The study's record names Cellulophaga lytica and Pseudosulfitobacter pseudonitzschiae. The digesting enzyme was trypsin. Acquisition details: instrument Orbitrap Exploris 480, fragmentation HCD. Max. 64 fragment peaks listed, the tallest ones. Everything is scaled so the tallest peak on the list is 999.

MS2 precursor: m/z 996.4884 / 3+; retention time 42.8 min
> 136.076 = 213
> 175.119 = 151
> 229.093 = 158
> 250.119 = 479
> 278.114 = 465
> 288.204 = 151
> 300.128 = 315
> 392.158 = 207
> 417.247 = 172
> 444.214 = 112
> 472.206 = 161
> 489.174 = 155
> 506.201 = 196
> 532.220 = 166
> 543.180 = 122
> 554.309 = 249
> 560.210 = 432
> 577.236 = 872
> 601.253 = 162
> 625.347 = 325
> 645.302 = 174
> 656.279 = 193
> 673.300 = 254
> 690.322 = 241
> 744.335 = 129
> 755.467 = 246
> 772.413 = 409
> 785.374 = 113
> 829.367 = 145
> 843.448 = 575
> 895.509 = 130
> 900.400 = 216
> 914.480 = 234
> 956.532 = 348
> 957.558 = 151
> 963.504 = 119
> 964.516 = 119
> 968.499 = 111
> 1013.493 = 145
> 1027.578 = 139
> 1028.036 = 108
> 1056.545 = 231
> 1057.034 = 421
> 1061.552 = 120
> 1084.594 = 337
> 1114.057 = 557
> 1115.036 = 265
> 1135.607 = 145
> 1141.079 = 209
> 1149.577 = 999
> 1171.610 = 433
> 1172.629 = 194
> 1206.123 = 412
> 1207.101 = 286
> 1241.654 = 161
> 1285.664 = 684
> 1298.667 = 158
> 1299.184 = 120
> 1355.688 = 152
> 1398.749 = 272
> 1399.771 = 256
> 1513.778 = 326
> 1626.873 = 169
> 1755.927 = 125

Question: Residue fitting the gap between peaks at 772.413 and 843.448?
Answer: Observed 71.035, residue mass 71.037, matched to alanine (A).

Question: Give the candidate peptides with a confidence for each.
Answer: NYNNAIAN[Deamidated]GEVAELDINSGAIAFAHELR
Match confidence: probable

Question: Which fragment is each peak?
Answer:
m/z 175.119: y1
m/z 288.204: y2
m/z 417.247: y3
m/z 554.309: y4
m/z 625.347: y5
m/z 772.413: y6
m/z 843.448: y7
m/z 956.532: y8
m/z 1027.578: y9
m/z 1084.594: y10
m/z 1171.610: y11
m/z 1285.664: y12
m/z 1398.749: y13
m/z 1513.778: y14
m/z 1626.873: y15
m/z 1755.927: y16
m/z 963.504: y18++
m/z 1028.036: y19++
m/z 1056.545: y20++
m/z 1114.057: y21++
m/z 1149.577: y22++
m/z 1206.123: y23++
m/z 1241.654: y24++
m/z 1298.667: y25++
m/z 1355.688: y26++
m/z 278.114: b2
m/z 392.158: b3
m/z 506.201: b4
m/z 577.236: b5
m/z 690.322: b6
m/z 1141.079: y22-NH3++
m/z 489.174: b4-NH3
m/z 560.210: b5-NH3
m/z 673.300: b6-NH3
m/z 744.335: b7-NH3
m/z 250.119: a2
m/z 229.093: int NN
m/z 136.076: Y immonium

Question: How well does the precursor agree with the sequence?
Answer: Since the calculated m/z is 996.4880, the error works out to +0.4 ppm.

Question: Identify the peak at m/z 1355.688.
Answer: m/z 1355.688 corresponds to y26++, i.e. the last 26 residues (NNAIANGEVAELDINSGAIAFAHELR), charge 2+.